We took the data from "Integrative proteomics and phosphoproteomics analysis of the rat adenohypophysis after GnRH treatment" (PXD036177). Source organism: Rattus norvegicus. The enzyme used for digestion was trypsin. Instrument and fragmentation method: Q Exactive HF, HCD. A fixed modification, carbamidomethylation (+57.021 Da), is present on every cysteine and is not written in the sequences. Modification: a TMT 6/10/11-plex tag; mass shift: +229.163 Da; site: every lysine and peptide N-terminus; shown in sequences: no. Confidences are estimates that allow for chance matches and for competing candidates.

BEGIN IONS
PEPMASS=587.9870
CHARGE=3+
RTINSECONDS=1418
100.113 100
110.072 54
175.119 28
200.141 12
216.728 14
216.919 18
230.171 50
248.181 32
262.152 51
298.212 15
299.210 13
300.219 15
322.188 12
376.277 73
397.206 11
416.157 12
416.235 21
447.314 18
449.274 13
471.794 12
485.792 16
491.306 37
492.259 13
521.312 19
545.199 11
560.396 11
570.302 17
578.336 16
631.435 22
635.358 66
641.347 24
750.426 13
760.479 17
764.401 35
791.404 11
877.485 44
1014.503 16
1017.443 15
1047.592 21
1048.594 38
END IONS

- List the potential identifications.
  1) ADPGASTANIGSDK 99%

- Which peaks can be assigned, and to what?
  230.171: whole tag, 376.277: y1, 416.235: b2, 491.306: y2, 578.336: y3, 635.358: y4, 641.347: b5, 1014.503: b9

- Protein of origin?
  Coiled-coil domain-containing protein 43 (Ccdc43, Q5BK07), residues 147 to 160.

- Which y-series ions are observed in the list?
  y1, y2, y3 and y4.